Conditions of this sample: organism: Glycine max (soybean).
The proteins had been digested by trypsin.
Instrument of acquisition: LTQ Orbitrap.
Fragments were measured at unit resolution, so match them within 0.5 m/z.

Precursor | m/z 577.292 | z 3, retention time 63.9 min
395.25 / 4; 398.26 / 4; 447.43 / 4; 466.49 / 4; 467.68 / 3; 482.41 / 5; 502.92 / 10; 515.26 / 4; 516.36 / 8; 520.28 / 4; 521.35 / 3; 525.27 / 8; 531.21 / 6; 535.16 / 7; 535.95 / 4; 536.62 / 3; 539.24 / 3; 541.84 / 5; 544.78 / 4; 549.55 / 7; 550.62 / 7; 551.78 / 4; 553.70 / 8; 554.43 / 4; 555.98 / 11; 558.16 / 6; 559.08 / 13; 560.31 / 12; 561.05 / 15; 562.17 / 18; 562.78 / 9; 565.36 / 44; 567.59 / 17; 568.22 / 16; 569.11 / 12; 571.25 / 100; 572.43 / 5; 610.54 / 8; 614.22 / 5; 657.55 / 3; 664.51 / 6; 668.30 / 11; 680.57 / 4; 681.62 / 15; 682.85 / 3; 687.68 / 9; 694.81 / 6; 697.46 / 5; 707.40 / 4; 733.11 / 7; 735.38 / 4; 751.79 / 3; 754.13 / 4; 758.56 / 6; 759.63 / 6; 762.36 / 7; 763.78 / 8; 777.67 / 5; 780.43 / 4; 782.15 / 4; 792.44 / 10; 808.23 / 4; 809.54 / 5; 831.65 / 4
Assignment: PMTVFWSSLAQSFTK, moderate
Fragment annotation:
482.41: y4
561.05: b10++
610.54: y5
681.62: y6
792.44: b14++